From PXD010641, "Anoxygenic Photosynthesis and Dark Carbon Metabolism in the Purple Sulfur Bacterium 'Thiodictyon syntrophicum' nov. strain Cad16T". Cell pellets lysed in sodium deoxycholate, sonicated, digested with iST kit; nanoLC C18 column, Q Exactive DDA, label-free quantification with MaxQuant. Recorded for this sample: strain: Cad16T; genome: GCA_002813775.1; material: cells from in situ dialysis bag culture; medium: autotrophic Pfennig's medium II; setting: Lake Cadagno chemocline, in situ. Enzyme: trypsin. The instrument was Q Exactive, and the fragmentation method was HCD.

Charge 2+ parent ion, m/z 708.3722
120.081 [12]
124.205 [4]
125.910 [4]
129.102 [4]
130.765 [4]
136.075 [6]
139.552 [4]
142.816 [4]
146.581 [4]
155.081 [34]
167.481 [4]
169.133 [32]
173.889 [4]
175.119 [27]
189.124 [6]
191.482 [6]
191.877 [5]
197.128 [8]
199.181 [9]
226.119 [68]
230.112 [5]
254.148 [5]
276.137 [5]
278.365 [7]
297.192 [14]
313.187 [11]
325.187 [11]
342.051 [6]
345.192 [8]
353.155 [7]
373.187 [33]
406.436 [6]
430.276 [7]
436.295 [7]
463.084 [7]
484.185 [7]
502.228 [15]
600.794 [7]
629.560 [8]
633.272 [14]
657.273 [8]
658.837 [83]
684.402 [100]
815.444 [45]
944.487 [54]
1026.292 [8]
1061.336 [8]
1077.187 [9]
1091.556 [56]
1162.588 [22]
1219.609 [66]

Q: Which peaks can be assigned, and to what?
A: [(175.119, "y1 +R"), (684.402, "y6"), (815.444, "y7 +M"), (944.487, "y8 +E"), (1091.556, "y9 +F"), (1162.588, "y10 +A"), (1219.609, "y11 +G"), (658.837, "y12^2 +P"), (197.128, "b2 +VP"), (254.148, "b3 +G"), (325.187, "b4 +A"), (169.133, "a2"), (297.192, "a4"), (155.081, "internal-PG"), (226.119, "internal-PGA"), (373.187, "internal-PGAF"), (502.228, "internal-PGAFE"), (633.272, "internal-PGAFEM"), (120.081, "F immonium")]

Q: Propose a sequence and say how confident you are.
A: VPGAFEMPVAIER - 0.99